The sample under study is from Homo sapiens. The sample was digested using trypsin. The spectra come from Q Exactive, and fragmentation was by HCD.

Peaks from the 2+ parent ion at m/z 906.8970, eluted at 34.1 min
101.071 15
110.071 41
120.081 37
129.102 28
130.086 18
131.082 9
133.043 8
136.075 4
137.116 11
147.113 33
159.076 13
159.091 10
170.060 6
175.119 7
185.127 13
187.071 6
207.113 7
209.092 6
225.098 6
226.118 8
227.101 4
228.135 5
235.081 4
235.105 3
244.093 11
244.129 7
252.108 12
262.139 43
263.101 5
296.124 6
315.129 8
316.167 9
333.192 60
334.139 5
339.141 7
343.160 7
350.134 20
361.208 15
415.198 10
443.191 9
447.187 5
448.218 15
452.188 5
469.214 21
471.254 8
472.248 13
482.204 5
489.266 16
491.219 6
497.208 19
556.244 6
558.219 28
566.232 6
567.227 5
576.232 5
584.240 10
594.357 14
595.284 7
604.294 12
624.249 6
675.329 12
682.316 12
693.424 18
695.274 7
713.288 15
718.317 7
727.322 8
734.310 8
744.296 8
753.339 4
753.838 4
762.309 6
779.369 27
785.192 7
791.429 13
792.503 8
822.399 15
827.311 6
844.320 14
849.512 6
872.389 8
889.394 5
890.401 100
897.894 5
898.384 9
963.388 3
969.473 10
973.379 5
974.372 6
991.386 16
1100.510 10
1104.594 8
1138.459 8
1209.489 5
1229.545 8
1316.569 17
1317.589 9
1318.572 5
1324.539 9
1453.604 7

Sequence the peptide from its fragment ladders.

Precursor neutral mass is 1811.779 Da (m/z 906.8970, charge state 2+).

Beginning at water plus a proton (19.018), read the y ions from the C-terminus:
y1 147.113: +128.095 = K
y2 262.139: +115.026 = D
y3 361.208: +99.069 = V
y4 489.266: +128.058 = Q
y5 604.294: +115.028 = D
y6 675.329: +71.035 = A
y7 822.399: +147.070 = F
y8 969.473: +147.074 = F
y9 1100.510: +131.037 = M
y10 1229.545: +129.035 = E
y11 1316.569: +87.024 = S
Gap from the last y ion to MH+: 496.22 = unidentified residues

b series, reading in from the N-terminus, initial value a proton (1.007):
b2 159.076: +158.069 = a gap, perhaps A + S, or G + T
b? 497.208: +338.132 = unidentified residues
b? 584.240: +87.032 = S
b? 713.288: +129.048 = E
b? 844.320: +131.032 = M
b? 991.386: +147.066 = F
b? 1138.459: +147.073 = F
b? 1209.489: +71.030 = A

Combined: {158.069}{338.132}SEMFFADQVDK. These steps give only the mass of each gap.

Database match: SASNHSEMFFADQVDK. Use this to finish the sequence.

The gap of 158.069 is SA, calculated 158.069.
The gap of 338.132 is SNH, calculated 338.134.
Its calculated mass is 1811.778 Da, and the precursor gives 1811.779.

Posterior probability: 0.99
Fragment assignments: 101.07: imm. Q, 110.07: imm. H, 120.08: imm. F, 129.10: y(1)-H2O, 130.09: y(1)-NH3, 131.08: a(2), 147.11: y(1), 159.08: b(2), 187.07: internal AD, 225.10: internal HS, 228.14: internal QV, 244.09: internal DQ, 244.13: y(2)-H2O, 252.11: internal NH, 262.14: y(2), 315.13: internal ADQ, 334.14: internal FAD, 339.14: internal SNH, 343.16: internal DQV, 361.21: y(3), 469.21: a(5), 471.25: y(4)-H2O, 489.27: y(4), 497.21: b(5), 556.24: a(6), 566.23: b(6)-H2O, 584.24: b(6), 604.29: y(5), 675.33: y(6), 695.27: b(7)-H2O, 713.29: b(7), 718.32: y(12)-H2O^2, 727.32: y(12)^2, 822.40: y(7), 844.32: b(8), 897.89: precursor-H2O^2, 898.38: precursor-NH3^2, 969.47: y(8), 973.38: b(9)-H2O, 974.37: b(9)-NH3, 991.39: b(9), 1100.51: y(9), 1138.46: b(10), 1209.49: b(11), 1229.55: y(10), 1316.57: y(11), 1324.54: b(12)